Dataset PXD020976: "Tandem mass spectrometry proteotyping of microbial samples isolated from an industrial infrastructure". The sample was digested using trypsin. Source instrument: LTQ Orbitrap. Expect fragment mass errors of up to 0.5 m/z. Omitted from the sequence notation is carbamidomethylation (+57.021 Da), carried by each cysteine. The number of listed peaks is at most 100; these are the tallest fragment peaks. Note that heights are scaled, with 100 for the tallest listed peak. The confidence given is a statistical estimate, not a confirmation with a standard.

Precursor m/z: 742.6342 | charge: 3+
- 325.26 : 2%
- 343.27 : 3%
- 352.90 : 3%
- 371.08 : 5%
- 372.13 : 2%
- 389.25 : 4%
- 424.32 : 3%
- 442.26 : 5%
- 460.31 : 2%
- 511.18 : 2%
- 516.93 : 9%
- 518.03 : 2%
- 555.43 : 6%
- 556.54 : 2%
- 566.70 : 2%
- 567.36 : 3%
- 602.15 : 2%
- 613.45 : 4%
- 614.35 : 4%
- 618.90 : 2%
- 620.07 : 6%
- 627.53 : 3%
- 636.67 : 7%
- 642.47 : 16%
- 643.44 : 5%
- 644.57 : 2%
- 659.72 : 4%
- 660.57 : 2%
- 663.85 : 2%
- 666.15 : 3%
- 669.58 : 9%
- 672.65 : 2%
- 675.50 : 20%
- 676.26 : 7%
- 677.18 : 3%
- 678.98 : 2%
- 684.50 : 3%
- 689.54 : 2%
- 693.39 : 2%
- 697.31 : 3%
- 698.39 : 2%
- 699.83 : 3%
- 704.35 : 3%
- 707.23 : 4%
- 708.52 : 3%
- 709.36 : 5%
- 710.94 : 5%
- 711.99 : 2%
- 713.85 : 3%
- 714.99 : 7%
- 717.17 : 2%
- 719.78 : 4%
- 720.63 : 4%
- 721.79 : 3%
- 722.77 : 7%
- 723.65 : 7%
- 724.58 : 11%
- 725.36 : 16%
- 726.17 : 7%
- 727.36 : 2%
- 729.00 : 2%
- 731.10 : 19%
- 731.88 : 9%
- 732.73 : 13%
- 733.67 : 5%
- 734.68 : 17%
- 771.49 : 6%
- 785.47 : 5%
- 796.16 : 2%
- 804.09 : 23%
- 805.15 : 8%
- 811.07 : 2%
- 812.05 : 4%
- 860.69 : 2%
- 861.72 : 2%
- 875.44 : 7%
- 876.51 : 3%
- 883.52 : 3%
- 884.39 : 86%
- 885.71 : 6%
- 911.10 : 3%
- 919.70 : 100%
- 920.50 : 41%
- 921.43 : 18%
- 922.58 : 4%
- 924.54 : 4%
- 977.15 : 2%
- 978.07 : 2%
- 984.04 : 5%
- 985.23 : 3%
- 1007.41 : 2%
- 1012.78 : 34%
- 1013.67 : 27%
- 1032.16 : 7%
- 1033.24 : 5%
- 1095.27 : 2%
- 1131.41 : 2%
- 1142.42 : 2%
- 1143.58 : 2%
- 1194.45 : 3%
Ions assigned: 731.10: y7, 516.93: y10²⁺ +GDE, 1131.41: y11 +V, 804.09: y14²⁺ +CEW, 919.70: y16²⁺ +AC, 1012.78: y18²⁺ +GE, 389.25: b4, 460.31: b5 +A, 1095.27: b9, 1194.45: b10 +V
Hits:
1. SDGEACCEWVGDEGAGHYVK, high, 99%
Calculated mass: 2224.8790 Da; Precursor error: +0.8 ppm; Bond coverage: 7 of 19; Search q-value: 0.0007; Protein match: 6-phosphogluconate dehydrogenase, decarboxylating (LEL_00173, A0A162KVZ5); Location: 203-222; Neutral mass: 2224.881 Da; Residues the ladder does not order: S1-D2, G3-E4, C7-W9, G11-E13, G14-K20